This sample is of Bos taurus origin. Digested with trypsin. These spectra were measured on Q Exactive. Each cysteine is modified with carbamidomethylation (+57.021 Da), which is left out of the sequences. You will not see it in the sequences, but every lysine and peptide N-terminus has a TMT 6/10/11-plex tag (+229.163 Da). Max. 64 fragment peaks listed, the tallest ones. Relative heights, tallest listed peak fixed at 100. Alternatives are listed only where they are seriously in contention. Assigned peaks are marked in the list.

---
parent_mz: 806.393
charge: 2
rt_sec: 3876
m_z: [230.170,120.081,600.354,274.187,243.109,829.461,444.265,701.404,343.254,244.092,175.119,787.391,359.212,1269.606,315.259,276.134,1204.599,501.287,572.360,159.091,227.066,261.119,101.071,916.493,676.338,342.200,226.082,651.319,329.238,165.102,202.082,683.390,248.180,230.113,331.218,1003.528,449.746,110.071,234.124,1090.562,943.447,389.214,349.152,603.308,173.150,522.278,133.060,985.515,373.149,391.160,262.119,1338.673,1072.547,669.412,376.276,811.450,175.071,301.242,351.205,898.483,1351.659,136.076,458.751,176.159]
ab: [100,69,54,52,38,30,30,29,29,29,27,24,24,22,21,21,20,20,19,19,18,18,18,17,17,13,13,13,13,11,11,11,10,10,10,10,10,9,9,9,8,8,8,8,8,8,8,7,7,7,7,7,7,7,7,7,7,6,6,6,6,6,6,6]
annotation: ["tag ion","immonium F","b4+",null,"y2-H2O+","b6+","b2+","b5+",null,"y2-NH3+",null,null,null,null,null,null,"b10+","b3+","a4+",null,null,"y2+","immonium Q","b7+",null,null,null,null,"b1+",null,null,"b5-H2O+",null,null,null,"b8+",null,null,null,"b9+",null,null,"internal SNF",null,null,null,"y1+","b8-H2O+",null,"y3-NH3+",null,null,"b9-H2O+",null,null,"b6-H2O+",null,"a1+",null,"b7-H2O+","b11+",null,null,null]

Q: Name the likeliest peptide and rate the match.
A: VDGVTQSSSNFQN
How sure: 99%
Could also be: -

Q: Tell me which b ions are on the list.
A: b1, b2, b3, b4, b5, b6, b7, b8, b9, b10 and b11.

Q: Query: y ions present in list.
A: y1 and y2.

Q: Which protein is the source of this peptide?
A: IGK protein (IGK, Q05B55), residues 175 to 187 (other genes whose proteins hold it: 1).

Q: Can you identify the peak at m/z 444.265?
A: mz=444.265; ion=b2+; description=the first 2 residues (VD), charge 1+